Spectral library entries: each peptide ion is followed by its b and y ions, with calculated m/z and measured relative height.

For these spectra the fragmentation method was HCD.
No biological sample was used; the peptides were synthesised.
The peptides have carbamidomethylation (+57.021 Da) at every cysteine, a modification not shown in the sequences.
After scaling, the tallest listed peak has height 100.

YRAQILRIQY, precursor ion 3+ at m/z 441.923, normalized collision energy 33
182.081	39	y(1)
260.137	10	b(4) 2+
320.172	14	b(2)
391.209	17	b(3)
451.272	67	b(7) 2+
507.814	22	b(8) 2+
519.267	100	b(4)
571.843	60	b(9) 2+
579.325	24	y(4)
580.849	3	y(9) 2+
632.352	24	b(5)
692.409	47	y(5)
745.436	5	b(6)
805.493	13	y(6)

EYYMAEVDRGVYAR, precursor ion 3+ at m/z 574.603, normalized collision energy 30
175.119	8	y(1)
246.156	1	y(2)
293.113	7	b(2)
361.209	13	y(6) 2+
409.219	2	y(3)
418.722	4	y(7) 2+
456.177	1	b(3)
468.257	13	y(8) 2+
532.778	26	y(9) 2+
565.309	5	y(5)
568.296	100	y(10) 2+
633.817	72	y(11) 2+
715.348	61	y(12) 2+
796.880	4	y(13) 2+
836.437	1	y(7)

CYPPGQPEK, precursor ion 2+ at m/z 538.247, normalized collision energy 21
324.101	48	b(2)
373.208	2	y(3)
376.701	30	y(7) 2+
421.154	4	b(3)
655.341	8	y(6)
703.287	1	b(6)
752.394	100	y(7)
929.382	1	b(8)

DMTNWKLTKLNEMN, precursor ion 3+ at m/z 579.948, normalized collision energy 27
133.061	100	y(1)
247.075	15	b(2)
264.101	6	y(2)
348.122	6	b(3)
462.165	2	b(4)
507.187	1	y(4)
620.271	2	y(5)
638.840	4	y(10) 2+
648.245	5	b(5)
673.350	4	b(11) 2+
695.861	6	y(11) 2+
737.872	30	b(12) 2+
746.385	53	y(12) 2+
748.366	4	y(6)
803.392	8	b(13) 2+
849.413	3	y(7)
889.424	3	b(7)
962.498	4	y(8)
990.471	3	b(8)

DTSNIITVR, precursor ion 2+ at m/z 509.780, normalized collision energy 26
175.119	7	y(1)
217.082	26	b(2)
244.663	1	y(4) 2+
274.187	5	y(2)
301.205	1	y(5) 2+
304.114	1	b(3)
358.227	1	y(6) 2+
375.235	45	y(3)
401.743	4	y(7) 2+
418.157	14	b(4)
452.267	1	y(8) 2+
488.319	100	y(4)
531.241	19	b(5)
601.403	30	y(5)
644.325	2	b(6)
715.446	26	y(6)
745.373	1	b(7)
802.478	52	y(7)
903.526	1	y(8)

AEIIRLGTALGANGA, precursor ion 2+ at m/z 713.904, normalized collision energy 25
201.087	44	b(2)
261.119	34	y(3)
314.171	18	b(3)
389.178	34	y(5)
502.262	17	y(6)
548.330	27	b(11) 2+
573.299	11	y(7)
583.356	30	b(5)
640.870	17	b(13) 2+
669.380	50	b(14) 2+
696.440	11	b(6)
753.462	11	b(7)
844.452	11	y(10)
854.509	25	b(8)
925.547	36	b(9)
1000.553	16	y(11)
1038.631	100	b(10)
1095.652	26	b(11)
1113.637	10	y(12)
1166.689	55	b(12)